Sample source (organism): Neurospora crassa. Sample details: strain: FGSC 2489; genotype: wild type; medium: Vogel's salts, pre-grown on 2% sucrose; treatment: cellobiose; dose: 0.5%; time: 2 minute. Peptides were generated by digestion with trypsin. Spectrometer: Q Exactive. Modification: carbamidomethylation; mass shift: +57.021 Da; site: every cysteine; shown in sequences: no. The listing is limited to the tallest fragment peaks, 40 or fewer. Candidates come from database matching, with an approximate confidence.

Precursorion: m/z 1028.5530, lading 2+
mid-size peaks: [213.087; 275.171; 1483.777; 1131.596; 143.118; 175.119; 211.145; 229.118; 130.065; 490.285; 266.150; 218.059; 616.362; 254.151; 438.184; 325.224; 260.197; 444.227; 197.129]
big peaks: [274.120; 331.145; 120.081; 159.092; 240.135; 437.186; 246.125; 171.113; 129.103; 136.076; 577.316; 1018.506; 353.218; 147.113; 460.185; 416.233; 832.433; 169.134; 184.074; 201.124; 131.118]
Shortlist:
1. LCGLEPVGVIWTDLLDAGK	very likely, 90%
PTMs: only the fixed ones
Elemental formula: C93H150N22O28S
Calculated mass: 2055.0711 Da
Precursor error: +9.9 ppm
Explained intensity: 51%
Cleavages seen: 10 of 18
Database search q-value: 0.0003
Order taken from the database: L1-C2, P6-V9, T12-D13, L14-D16, A17-G18
Peak labels: 274.120 (b2), 331.145 (b3), 159.092 (Imm-W), 246.125 (a2), 129.103 (y1-H2O), 1018.506 (y9), 353.218 (int(PVGV)), 147.113 (y1), 460.185 (int(CGLE)), 416.233 (a4), 832.433 (y8), 275.171 (y3), 1483.777 (y14), 1131.596 (y10), 616.362 (y6), 444.227 (b4)